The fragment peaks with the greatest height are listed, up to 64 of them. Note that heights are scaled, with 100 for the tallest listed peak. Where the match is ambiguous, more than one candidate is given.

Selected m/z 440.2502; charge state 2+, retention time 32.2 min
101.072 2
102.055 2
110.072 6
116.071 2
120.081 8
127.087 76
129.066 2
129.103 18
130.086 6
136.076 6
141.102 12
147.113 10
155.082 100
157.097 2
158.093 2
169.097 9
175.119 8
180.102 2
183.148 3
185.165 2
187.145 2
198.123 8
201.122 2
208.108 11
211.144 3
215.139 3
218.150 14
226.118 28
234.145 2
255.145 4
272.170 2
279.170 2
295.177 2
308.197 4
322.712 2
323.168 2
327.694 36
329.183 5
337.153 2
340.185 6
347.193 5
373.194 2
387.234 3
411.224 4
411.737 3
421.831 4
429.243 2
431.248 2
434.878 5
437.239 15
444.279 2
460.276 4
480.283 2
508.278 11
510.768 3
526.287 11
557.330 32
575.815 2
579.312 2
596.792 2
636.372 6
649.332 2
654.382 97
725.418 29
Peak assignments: 102.055 = imm(E) | 127.087 = a2 | 129.103 = y1-H2O | 130.086 = y1-NH3 | 141.102 = int. PA-CO | 147.113 = y1 | 155.082 = b2 | 169.097 = int. PA | 183.148 = int. PL-CO | 198.123 = a3 | 201.122 = y2-NH3 | 208.108 = b3-H2O | 211.144 = int. PL | 218.150 = y2 | 226.118 = b3 | 279.170 = y5++ | 295.177 = a4 | 308.197 = int. PPL | 323.168 = b4 | 327.694 = y6++ | 329.183 = y3-H2O | 340.185 = int. PLE | 347.193 = y3 | 411.224 = int. PLEA | 411.737 = y8++ | 431.248 = parent-H2O++ | 437.239 = int. PPLE | 460.276 = y4 | 508.278 = int. PPLEA | 557.330 = y5 | 636.372 = y6-H2O | 654.382 = y6 | 725.418 = y7
Putative peptide: GPAPPLEAK, very high
Formula: C40H66N10O12
Calculated monoisotopic mass: 878.4862 Da
Precursor error: -0.4 ppm
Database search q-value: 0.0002
From protein: Intraflagellar transport protein 88 homolog (Ift88, Q61371)
Position in protein: 120-128
Precursor neutral mass: 878.486 Da

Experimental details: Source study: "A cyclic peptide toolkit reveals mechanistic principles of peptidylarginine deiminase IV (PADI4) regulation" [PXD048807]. This sample is of Mus musculus origin. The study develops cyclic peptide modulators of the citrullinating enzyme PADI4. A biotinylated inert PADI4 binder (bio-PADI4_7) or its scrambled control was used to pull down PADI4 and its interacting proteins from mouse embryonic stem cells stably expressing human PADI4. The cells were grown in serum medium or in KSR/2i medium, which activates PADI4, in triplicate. Sample conditions: strain: E14 mouse embryonic stem cells; material: cell lysate; genotype: stable expression of human PADI4; extract: cyclic peptide pull-down. The proteins were cleaved with trypsin. Instrument = Q Exactive; fragmentation = HCD.